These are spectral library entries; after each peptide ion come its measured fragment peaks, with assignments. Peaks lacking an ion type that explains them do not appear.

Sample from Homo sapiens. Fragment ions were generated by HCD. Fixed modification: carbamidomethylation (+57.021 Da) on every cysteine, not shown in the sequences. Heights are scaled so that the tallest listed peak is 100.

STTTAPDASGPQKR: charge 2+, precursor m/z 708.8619
161.093 1.5 [a2]
171.077 1.3 [b2-18]
175.121 4.5 [y1]
185.093 11.6 [int(PD-28)]
189.088 2.5 [b2]
213.088 2.2 [int(PD)]
224.103 1.2 [int(SGP-18)]
242.116 2.0 [int(SGP)]
272.126 6.1 [b3-18]
284.126 1.9 [int(APD)]
303.215 1.3 [y2]
355.164 8.8 [int(APDA)]
372.217 2.2 [y7^2+]
373.178 8.7 [b4-18]
429.726 1.6 [y8^2+]
444.214 7.4 [b5-18]
469.246 1.8 [y9-18^2+]
478.254 20.3 [y9^2+]
513.777 4.6 [y10^2+]
528.328 2.2 [y4]
564.295 1.8 [y11^2+]
585.351 5.2 [y5]
614.820 2.3 [y12^2+]
672.387 10.9 [y6]
743.421 31.1 [y7]
858.450 5.3 [y8]
937.490 2.4 [y9-18]
938.470 1.9 [y9-17]
955.503 100.0 [y9]
1026.540 12.4 [y10]
ID confidence: 0.99

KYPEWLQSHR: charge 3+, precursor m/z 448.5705
110.073 8.3 [imm. H]
136.077 16.6 [imm. Y]
158.094 6.2 [y1-17]
159.093 45.9 [imm. W]
175.120 56.5 [y1]
199.109 25.1 [int(PE-28)]
225.100 9.4 [int(SH)]
227.104 46.5 [int(PE)]
233.131 3.7 [int(YP-28)]
242.152 3.3 [int(LQ)]
255.627 5.6 [y4-17^2+]
261.125 4.2 [int(YP)]
274.157 6.6 [b2-18]
275.141 6.3 [b2-17]
292.168 6.8 [b2]
295.154 2.7 [y2-17]
312.181 13.2 [y2]
316.132 4.1 [int(EW)]
353.158 4.0 [int(QSH)]
382.187 4.6 [y3-17]
390.170 6.8 [int(YPE)]
395.176 2.7 [int(PEW-18)]
399.213 66.4 [y3]
405.211 4.1 [y6-17^2+]
413.186 42.1 [int(PEW)]
413.722 2.7 [y6^2+]
473.245 5.0 [b7^2+]
478.247 3.1 [y7^2+]
501.238 8.9 [b4-17]
509.262 24.7 [y4-18]
510.247 28.4 [y4-17]
518.265 11.4 [b4]
526.269 8.1 [int(PEWL)]
526.772 13.0 [y8^2+]
527.273 100.0 [y4]
576.251 4.6 [int(YPEW)]
623.335 4.3 [y5-17]
640.358 34.7 [y5]
676.352 5.8 [a5]
686.341 3.8 [b5-18]
687.322 12.4 [b5-17]
704.347 15.8 [b5]
809.416 5.3 [y6-17]
826.438 33.2 [y6]
937.476 3.0 [y7-18]
955.486 15.2 [y7]
ID confidence: 0.99

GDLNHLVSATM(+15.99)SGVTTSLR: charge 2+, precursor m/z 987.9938
157.097 3.5 [int(GV)]
173.129 3.7 [int(VT-28)]
175.119 14.8 [y1]
201.124 5.6 [int(VT)]
228.134 4.6 [int(LN)]
251.151 8.2 [int(HL)]
252.109 4.0 [int(NH)]
288.203 3.6 [y2]
365.191 6.7 [int(LNH)]
509.247 21.6 [a5]
537.242 29.6 [b5]
605.305 8.7 [y12-17^2+]
633.298 9.1 [b6-17]
650.327 46.6 [b6]
732.373 6.5 [b7-17]
749.396 39.6 [b7]
788.401 8.9 [y15^2+]
818.404 4.6 [b8-18]
819.408 6.9 [b8-17]
836.429 19.1 [b8]
889.450 5.6 [b9-18]
907.458 7.3 [b9]
967.474 14.3 [y9]
978.991 7.8 [prec-18^2+]
979.480 18.6 [prec-17^2+]
990.495 5.2 [b10-18]
1008.508 4.9 [b10]
1068.520 23.9 [y10]
1121.546 3.7 [y11-18]
1122.557 4.0 [y11-17]
1139.556 23.4 [y11]
1208.569 6.8 [y12-18]
1226.590 100.0 [y12]
1307.641 4.2 [y13-18]
1325.657 88.4 [y13]
1438.743 44.2 [y14]
1575.804 6.5 [y15]
ID confidence: 0.99